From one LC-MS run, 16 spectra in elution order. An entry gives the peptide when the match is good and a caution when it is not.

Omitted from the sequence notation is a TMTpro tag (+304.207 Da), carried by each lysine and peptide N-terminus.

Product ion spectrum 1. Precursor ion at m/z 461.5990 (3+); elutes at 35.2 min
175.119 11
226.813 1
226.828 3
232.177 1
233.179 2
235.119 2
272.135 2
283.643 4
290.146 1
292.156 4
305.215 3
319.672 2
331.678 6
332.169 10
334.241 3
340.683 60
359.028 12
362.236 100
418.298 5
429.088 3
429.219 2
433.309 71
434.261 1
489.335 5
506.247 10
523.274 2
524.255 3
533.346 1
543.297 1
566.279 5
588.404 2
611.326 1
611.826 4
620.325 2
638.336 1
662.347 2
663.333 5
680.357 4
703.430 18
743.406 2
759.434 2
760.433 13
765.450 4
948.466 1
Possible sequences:
1. LAVDPHRDR | high, 99%
Calculated mass: 1381.7751 Da
Explained peaks: 175.12: y1 | 290.15: y2 | 292.16: y4++ | 680.36: y5 | 340.68: y5++ | 418.30: b1 | 489.34: b2 | 588.40: b3 | 703.43: b4 | 272.14: y2-H2O | 429.22: y3-NH3 | 566.28: y4-NH3 | 283.64: y4-NH3++ | 662.35: y5-H2O | 663.33: y5-NH3 | 331.68: y5-H2O++ | 332.17: y5-NH3++ | 948.47: y8-NH3 | 506.25: internal DPHR | 305.22: intact tag

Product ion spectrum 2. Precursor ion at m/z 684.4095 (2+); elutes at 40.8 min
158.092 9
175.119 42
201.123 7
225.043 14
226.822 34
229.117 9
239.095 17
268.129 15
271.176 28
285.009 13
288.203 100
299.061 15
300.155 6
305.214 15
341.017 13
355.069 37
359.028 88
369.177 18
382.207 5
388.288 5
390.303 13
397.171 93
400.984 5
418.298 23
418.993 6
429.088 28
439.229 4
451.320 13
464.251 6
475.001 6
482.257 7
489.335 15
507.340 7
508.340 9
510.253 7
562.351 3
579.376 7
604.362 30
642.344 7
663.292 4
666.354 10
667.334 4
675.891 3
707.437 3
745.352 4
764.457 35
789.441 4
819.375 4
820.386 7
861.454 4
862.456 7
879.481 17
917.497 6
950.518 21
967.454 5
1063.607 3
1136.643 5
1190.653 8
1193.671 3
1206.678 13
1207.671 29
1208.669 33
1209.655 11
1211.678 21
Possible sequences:
1. IADGQQK | high, 99%
Calculated mass: 1366.8066 Da
Explained peaks: 451.32: y1 | 579.38: y2 | 707.44: y3 | 764.46: y4 | 879.48: y5 | 950.52: y6 | 418.30: b1 | 489.34: b2 | 604.36: b3 | 789.44: b5 | 917.50: b6 | 562.35: y2-NH3 | 862.46: y5-NH3 | 390.30: a1 | 675.89: precursor-NH3++ | 305.21: intact tag

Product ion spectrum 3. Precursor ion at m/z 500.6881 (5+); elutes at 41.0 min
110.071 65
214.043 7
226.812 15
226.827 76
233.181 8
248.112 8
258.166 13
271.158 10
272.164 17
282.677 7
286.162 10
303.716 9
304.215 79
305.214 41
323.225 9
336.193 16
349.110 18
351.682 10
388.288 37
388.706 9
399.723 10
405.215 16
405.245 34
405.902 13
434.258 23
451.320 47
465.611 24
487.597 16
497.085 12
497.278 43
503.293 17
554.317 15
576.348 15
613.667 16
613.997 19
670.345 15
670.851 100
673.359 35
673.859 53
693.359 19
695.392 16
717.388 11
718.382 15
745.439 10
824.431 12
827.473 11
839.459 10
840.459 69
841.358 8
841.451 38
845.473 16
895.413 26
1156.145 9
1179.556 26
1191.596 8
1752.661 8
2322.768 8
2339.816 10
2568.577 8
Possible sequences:
1. EHTHLALHKEDEK | high, 99%
Calculated mass: 2498.4063 Da
Explained peaks: 451.32: y1 | 695.39: y3 | 824.43: y4 | 434.26: b1 | 286.16: b2++ | 405.22: b4++ | 497.28: b6++ | 497.09: precursor-H2O^5 | 110.07: immonium H | 305.21: intact tag

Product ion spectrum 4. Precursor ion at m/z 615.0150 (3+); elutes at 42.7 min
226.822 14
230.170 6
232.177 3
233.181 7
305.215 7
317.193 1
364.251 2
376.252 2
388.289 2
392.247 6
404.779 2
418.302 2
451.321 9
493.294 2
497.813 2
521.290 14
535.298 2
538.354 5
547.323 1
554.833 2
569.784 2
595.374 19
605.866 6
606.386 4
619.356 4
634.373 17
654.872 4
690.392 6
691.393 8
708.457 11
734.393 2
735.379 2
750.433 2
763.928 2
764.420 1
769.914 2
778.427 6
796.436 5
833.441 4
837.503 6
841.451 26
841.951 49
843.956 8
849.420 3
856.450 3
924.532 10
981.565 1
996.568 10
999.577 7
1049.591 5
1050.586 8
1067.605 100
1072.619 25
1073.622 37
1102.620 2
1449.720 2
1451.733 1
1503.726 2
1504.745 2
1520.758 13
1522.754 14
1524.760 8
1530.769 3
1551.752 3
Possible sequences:
1. AKGENEAAFAAR | fairly high, 90%
Calculated mass: 1842.0245 Da
Explained peaks: 317.19: y3 | 535.30: y5 | 735.38: y7 | 849.42: y8 | 734.39: y11++ | 376.25: b1 | 404.78: b2++ | 497.81: b4++ | 554.83: b5++ | 619.36: b6++ | 654.87: b7++ | 690.39: b8++ | 763.93: b9++ | 305.22: intact tag

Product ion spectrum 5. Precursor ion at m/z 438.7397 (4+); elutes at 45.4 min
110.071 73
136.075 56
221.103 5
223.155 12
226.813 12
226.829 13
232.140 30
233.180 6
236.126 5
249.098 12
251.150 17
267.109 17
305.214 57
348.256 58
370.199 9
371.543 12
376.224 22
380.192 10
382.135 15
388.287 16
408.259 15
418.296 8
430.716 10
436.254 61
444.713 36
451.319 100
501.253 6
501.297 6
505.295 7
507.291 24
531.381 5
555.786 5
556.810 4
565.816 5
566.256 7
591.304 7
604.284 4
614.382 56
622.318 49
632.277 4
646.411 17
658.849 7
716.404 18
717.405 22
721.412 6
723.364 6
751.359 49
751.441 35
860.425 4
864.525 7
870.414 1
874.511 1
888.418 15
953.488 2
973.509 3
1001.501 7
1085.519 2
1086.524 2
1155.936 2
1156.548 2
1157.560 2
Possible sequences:
1. MADEHLHYK | high, 99%
Calculated mass: 1750.9322 Da
Explained peaks: 451.32: y1 | 614.38: y2 | 751.44: y3 | 376.22: y3++ | 251.15: y3+++ | 864.53: y4 | 501.30: y5++ | 565.82: y6++ | 658.85: y8++ | 436.25: b1 | 507.29: b2 | 622.32: b3 | 751.36: b4 | 888.42: b5 | 444.71: b5++ | 1001.50: b6 | 501.25: b6++ | 380.19: b7+++ | 556.81: y6-H2O++ | 870.41: b5-H2O | 408.26: a1 | 723.36: a4 | 860.43: a5 | 973.51: a6 | 249.10: internal EH-H2O | 267.11: internal EH | 382.14: internal DEH | 110.07: immonium H | 136.08: immonium Y | 305.21: intact tag

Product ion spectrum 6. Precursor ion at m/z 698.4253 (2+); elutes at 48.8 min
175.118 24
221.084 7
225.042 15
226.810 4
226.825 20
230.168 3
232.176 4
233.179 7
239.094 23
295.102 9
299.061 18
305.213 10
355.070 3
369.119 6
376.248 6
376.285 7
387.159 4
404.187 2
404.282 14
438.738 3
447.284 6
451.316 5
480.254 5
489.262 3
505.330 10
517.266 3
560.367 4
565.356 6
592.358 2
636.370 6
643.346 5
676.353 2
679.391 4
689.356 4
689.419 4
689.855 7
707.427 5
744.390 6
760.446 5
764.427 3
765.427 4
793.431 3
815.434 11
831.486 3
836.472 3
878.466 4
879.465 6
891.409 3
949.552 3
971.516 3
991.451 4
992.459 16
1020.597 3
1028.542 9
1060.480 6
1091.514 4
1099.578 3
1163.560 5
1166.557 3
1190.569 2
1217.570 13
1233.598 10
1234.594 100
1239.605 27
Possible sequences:
1. AAIEAAGGK | medium, 75%
2. AALEAAGGK | very low, 15%
These differ only by I and L, which have the same mass.
Explained peaks for the leading candidate: 451.32: y1 | 565.36: y3 | 707.43: y5 | 836.47: y6 | 949.55: y7 | 1020.60: y8 | 376.25: b1 | 447.28: b2 | 560.37: b3 | 760.45: b5 | 831.49: b6 | 305.21: intact tag
Likely interfering peptide: VTMQNLNDR, charge 2, m/z 697.87; its peaks: 175.12: y1 | 404.19: y3 | 505.33: b2 | 517.27: y4 | 764.43: b4 | 878.47: b5 | 991.45: y8

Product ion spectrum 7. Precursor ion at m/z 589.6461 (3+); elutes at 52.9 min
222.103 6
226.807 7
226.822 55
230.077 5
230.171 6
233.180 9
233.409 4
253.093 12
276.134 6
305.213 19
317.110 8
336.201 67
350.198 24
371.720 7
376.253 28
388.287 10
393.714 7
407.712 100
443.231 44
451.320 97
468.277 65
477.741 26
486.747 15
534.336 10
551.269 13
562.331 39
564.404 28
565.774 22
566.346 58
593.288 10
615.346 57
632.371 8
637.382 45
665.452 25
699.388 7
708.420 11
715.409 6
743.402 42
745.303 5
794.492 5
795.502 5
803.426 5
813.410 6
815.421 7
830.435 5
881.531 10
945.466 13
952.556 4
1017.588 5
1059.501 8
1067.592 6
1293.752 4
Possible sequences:
1. YFQSDNAADK | high, 99%
Calculated mass: 1765.9132 Da
Explained peaks: 451.32: y1 | 566.35: y2 | 637.38: y3 | 708.42: y4 | 468.28: b1 | 615.35: b2 | 743.40: b3 | 830.44: b4 | 945.47: b5 | 1059.50: b6 | 813.41: b4-NH3 | 715.41: a3 | 317.11: internal SDN | 305.21: intact tag
Likely interfering peptide: AWHDASETIK, charge 3, m/z 589.33; its peaks: 562.33: b2 | 564.40: y2 | 665.45: y3 | 699.39: b3 | 794.49: y4 | 881.53: y5 | 952.56: y6 | 1067.59: y7

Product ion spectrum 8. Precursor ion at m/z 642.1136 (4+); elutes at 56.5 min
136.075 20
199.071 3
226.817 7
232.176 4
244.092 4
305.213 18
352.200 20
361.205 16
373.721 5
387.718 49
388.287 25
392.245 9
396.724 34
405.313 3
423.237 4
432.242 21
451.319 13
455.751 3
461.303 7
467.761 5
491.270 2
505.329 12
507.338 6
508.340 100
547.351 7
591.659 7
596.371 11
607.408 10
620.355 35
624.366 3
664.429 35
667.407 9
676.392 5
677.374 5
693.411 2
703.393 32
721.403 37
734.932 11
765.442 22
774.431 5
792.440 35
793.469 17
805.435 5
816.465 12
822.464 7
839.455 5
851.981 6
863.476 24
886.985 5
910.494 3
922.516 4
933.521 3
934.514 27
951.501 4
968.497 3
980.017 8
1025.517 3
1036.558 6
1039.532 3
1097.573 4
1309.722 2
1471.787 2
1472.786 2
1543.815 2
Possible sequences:
1. SIDTAAAYKNEEGVGK | high, 99%
Calculated mass: 2564.4268 Da
Explained peaks: 451.32: y1 | 508.34: y2 | 607.41: y3 | 664.43: y4 | 793.47: y5 | 922.52: y6 | 1036.56: y7 | 734.93: y8++ | 816.47: y9++ | 851.98: y10++ | 392.25: b1 | 505.33: b2 | 620.36: b3 | 721.40: b4 | 792.44: b5 | 863.48: b6 | 934.51: b7 | 1097.57: b8 | 765.44: b9++ | 822.46: b10++ | 886.99: b11++ | 951.50: b12++ | 980.02: b13++ | 703.39: b4-H2O | 774.43: b5-H2O | 693.41: a4 | 244.09: internal NE | 547.35: internal KN | 596.37: internal YK | 667.41: internal AYK | 676.39: internal KNE | 805.44: internal KNEE | 839.46: internal YKNE | 136.08: immonium Y | 305.21: intact tag

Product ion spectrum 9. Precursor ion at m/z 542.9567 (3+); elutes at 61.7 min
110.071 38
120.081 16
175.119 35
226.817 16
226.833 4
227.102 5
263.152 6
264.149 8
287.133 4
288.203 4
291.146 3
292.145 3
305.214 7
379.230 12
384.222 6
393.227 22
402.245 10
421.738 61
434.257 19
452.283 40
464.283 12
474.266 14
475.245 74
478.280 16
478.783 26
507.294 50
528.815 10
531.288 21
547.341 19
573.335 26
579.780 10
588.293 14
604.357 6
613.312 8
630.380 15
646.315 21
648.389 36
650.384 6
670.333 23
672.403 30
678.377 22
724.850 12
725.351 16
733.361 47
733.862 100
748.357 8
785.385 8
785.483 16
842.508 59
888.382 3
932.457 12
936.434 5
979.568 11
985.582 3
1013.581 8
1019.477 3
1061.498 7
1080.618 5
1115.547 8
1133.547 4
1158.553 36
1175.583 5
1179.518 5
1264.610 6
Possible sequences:
1. FPEFRDENIR | high, 99%
Calculated mass: 1625.8486 Da
Explained peaks: 175.12: y1 | 288.20: y2 | 402.25: y3 | 531.29: y4 | 646.32: y5 | 475.25: y7++ | 1175.58: y9 | 588.29: y9++ | 452.28: b1 | 678.38: b3 | 613.31: b7++ | 670.33: b8++ | 785.39: y6-NH3 | 932.46: y7-NH3 | 1061.50: y8-NH3 | 1158.55: y9-NH3 | 579.78: y9-NH3++ | 650.38: a3 | 120.08: immonium F | 305.21: intact tag
Likely interfering peptide: EITHGLVVGIER, charge 3, m/z 542.99; its peaks: 474.27: y4 | 547.34: b2 | 573.34: y5 | 648.39: b3 | 672.40: y6 | 785.48: y7 | 842.51: y8 | 979.57: y9 | 1080.62: y10

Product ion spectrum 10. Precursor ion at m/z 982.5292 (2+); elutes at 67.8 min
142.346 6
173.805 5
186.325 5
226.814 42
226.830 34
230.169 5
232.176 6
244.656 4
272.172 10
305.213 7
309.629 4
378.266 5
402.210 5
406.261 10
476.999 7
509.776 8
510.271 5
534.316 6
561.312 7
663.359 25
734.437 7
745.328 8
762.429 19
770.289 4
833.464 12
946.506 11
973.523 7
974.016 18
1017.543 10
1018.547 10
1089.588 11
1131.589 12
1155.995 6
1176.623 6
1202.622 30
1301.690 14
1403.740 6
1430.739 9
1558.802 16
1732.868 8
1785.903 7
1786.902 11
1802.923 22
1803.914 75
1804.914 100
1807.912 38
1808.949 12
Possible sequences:
1. TQEVANAASQVAAFPR | high, 99%
Calculated mass: 1963.0448 Da
Explained peaks: 272.17: y2 | 561.31: y5 | 946.51: y9 | 1017.54: y10 | 1131.59: y11 | 1202.62: y12 | 1301.69: y13 | 1430.74: y14 | 1558.80: y15 | 406.26: b1 | 534.32: b2 | 663.36: b3 | 762.43: b4 | 833.46: b5 | 1018.55: b7 | 1089.59: b8 | 1176.62: b9 | 1403.74: b11 | 402.21: y3-NH3 | 378.27: a1 | 734.44: a4 | 973.52: precursor-H2O++ | 974.02: precursor-NH3++ | 305.21: intact tag

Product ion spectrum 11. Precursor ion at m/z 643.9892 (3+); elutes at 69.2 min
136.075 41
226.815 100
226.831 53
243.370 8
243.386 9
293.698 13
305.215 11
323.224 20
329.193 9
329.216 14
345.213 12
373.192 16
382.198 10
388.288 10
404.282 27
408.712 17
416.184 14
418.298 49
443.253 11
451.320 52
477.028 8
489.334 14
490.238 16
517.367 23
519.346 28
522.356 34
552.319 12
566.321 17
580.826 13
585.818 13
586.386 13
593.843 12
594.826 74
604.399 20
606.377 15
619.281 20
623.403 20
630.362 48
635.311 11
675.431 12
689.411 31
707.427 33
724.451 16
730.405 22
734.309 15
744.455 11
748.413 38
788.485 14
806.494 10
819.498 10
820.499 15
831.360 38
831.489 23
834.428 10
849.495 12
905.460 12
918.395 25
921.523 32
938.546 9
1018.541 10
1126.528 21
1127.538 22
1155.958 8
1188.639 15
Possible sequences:
1. VLSASSYSPDEWER | high, 99%
Calculated mass: 1928.9441 Da
Explained peaks: 490.24: y3 | 619.28: y4 | 734.31: y5 | 831.36: y6 | 416.18: y6++ | 918.40: y7 | 404.28: b1 | 517.37: b2 | 604.40: b3 | 675.43: b4 | 849.50: b6 | 586.39: b3-H2O | 744.46: b5-H2O | 831.49: b6-H2O | 136.08: immonium Y | 305.22: intact tag

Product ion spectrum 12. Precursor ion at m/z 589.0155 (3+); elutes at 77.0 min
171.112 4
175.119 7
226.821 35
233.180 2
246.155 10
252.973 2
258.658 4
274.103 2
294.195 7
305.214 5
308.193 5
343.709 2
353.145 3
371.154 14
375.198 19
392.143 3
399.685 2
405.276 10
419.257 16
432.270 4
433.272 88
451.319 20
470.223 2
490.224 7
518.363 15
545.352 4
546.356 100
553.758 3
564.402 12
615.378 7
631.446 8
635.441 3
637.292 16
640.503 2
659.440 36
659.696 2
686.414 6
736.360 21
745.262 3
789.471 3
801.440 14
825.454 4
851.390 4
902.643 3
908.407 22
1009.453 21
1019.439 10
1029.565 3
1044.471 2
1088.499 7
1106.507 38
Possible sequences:
1. NPVADLDTALK | fairly high, 90%
Calculated mass: 1764.0278 Da
Explained peaks: 451.32: y1 | 564.40: y2 | 635.44: y3 | 419.26: b1 | 615.38: b3 | 686.41: b4 | 801.44: b5 | 305.21: intact tag
Likely interfering peptide: QLLPTGDVFDEAR, charge 3, m/z 588.99; its peaks: 175.12: y1 | 246.16: y2 | 375.20: y3 | 490.22: y4 | 546.36: b2 | 637.29: y5 | 659.44: b3 | 736.36: y6 | 851.39: y7 | 908.41: y8 | 1009.45: y9 | 1106.51: y10

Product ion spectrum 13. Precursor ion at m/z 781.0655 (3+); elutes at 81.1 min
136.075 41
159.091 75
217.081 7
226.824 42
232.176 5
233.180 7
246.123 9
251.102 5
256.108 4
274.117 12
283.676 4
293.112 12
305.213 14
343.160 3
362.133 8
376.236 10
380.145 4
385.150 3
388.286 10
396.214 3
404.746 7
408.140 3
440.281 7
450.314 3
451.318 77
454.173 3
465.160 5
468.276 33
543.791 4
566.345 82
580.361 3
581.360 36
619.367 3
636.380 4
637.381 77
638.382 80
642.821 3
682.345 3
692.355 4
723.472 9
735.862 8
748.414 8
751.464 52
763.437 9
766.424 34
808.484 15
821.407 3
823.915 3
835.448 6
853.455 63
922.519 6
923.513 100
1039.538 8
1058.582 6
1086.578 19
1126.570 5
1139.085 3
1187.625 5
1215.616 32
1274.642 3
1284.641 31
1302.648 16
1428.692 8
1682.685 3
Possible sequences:
1. YLGIGDYESWSEADK | high, 99%
Calculated mass: 2340.1771 Da
Explained peaks: 451.32: y1 | 566.35: y2 | 283.68: y2++ | 637.38: y3 | 766.42: y4 | 853.46: y5 | 1039.54: y6 | 1126.57: y7 | 468.28: b1 | 581.36: b2 | 638.38: b3 | 751.46: b4 | 808.48: b5 | 923.51: b6 | 1086.58: b7 | 1215.62: b8 | 1302.65: b9 | 619.37: y3-H2O | 748.41: y4-H2O | 835.45: y5-H2O | 1284.64: b9-H2O | 440.28: a1 | 723.47: a4 | 1058.58: a7 | 1187.63: a8 | 217.08: internal ES | 246.12: internal SW-CO | 256.11: internal SW-H2O | 274.12: internal SW | 293.11: internal YE | 343.16: internal GIGD | 362.13: internal YES-H2O | 380.15: internal YES | 408.14: internal DYE | 465.16: internal GDYE | 136.08: immonium Y | 159.09: immonium W | 305.21: intact tag

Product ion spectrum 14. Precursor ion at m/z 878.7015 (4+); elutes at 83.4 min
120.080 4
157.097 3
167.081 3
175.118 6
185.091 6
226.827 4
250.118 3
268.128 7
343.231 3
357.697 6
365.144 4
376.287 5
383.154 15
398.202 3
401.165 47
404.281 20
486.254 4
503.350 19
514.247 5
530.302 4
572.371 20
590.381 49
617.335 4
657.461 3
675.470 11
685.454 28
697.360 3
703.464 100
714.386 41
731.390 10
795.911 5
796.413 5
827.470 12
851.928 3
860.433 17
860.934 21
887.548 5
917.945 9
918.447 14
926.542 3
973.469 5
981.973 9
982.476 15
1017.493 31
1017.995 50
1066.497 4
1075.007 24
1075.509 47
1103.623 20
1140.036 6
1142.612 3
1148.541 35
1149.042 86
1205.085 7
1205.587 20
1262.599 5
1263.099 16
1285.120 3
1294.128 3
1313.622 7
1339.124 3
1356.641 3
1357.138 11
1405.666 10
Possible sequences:
1. VVSLPSTDIFDAQDEEYRESVLPSNVAAR | high, 99%
Calculated mass: 3510.7803 Da
Explained peaks: 175.12: y1 | 530.30: y5 | 617.34: y6 | 714.39: y7 | 357.70: y7++ | 827.47: y8 | 926.54: y9 | 1142.61: y11 | 731.39: y13++ | 795.91: y14++ | 860.43: y15++ | 917.95: y16++ | 981.97: y17++ | 1017.49: y18++ | 1075.01: y19++ | 1148.54: y20++ | 1205.09: y21++ | 1262.60: y22++ | 1356.64: y24++ | 404.28: b1 | 503.35: b2 | 590.38: b3 | 703.46: b4 | 887.55: b6 | 1103.62: b8 | 697.36: y7-NH3 | 973.47: y17-NH3++ | 1066.50: y19-NH3++ | 1140.04: y20-NH3++ | 572.37: b3-H2O | 685.45: b4-H2O | 1285.12: b20-NH3++ | 376.29: a1 | 675.47: a4 | 157.10: internal PS-CO | 167.08: internal PS-H2O | 185.09: internal PS | 398.20: internal PSNV | 401.17: internal PSTD | 514.25: internal PSTDI | 120.08: immonium F | 796.41: y14++ isotope | 860.93: y15++ isotope | 918.45: y16++ isotope | 982.48: y17++ isotope | 1018.00: y18++ isotope | 1075.51: y19++ isotope | 1149.04: y20++ isotope | 1205.59: y21++ isotope

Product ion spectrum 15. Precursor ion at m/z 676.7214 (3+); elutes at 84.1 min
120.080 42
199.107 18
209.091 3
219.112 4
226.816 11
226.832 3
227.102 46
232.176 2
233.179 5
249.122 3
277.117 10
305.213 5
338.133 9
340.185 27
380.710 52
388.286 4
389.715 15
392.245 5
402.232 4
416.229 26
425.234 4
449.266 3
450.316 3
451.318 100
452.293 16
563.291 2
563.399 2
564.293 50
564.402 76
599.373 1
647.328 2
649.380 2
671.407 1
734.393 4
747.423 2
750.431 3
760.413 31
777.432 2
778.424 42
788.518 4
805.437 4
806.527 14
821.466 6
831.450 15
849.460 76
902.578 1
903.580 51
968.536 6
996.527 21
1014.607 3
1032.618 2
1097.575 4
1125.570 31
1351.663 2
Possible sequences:
1. SGDLTAFEPELLK | high, 99%
Calculated mass: 2027.1436 Da
Explained peaks: 451.32: y1 | 564.40: y2 | 806.53: y4 | 903.58: y5 | 452.29: y5++ | 1032.62: y6 | 392.25: b1 | 449.27: b2 | 564.29: b3 | 778.42: b5 | 849.46: b6 | 996.53: b7 | 1125.57: b8 | 1351.66: b10 | 788.52: y4-H2O | 1014.61: y6-H2O | 760.41: b5-H2O | 831.45: b6-H2O | 750.43: a5 | 821.47: a6 | 968.54: a7 | 1097.58: a8 | 199.11: internal EP-CO | 209.09: internal EP-H2O | 219.11: internal AF | 227.10: internal EP | 249.12: internal FE-CO | 277.12: internal FE | 340.19: internal PEL | 120.08: immonium F | 305.21: intact tag

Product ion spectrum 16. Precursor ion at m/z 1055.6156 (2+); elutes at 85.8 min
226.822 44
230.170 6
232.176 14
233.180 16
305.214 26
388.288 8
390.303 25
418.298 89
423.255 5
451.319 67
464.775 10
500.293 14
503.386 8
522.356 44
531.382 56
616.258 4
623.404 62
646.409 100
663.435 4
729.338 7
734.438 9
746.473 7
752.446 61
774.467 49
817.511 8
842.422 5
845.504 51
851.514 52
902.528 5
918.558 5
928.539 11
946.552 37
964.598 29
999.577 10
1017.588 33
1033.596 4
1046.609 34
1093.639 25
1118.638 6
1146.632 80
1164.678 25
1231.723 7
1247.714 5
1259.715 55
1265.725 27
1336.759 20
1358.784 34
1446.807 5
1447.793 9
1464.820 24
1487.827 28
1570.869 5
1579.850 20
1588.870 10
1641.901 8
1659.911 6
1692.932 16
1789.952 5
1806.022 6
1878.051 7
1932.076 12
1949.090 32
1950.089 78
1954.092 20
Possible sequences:
1. LIDQATAEIVETAK | high, 99%
Calculated mass: 2109.2178 Da
Explained peaks: 451.32: y1 | 522.36: y2 | 623.40: y3 | 752.45: y4 | 851.51: y5 | 964.60: y6 | 1093.64: y7 | 1164.68: y8 | 1265.73: y9 | 1336.76: y10 | 1464.82: y11 | 1579.85: y12 | 1692.93: y13 | 418.30: b1 | 531.38: b2 | 646.41: b3 | 774.47: b4 | 845.50: b5 | 946.55: b6 | 1017.59: b7 | 1146.63: b8 | 1259.72: b9 | 1358.78: b10 | 1487.83: b11 | 1588.87: b12 | 1659.91: b13 | 734.44: y4-H2O | 1247.71: y9-H2O | 1446.81: y11-H2O | 1447.79: y11-NH3 | 928.54: b6-H2O | 999.58: b7-H2O | 1570.87: b12-H2O | 1641.90: b13-H2O | 390.30: a1 | 503.39: a2 | 746.47: a4 | 817.51: a5 | 918.56: a6 | 1118.64: a8 | 1231.72: a9 | 1046.61: precursor-H2O++ | 305.21: intact tag

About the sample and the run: Digestion protease: trypsin. Measured on Orbitrap Fusion Lumos.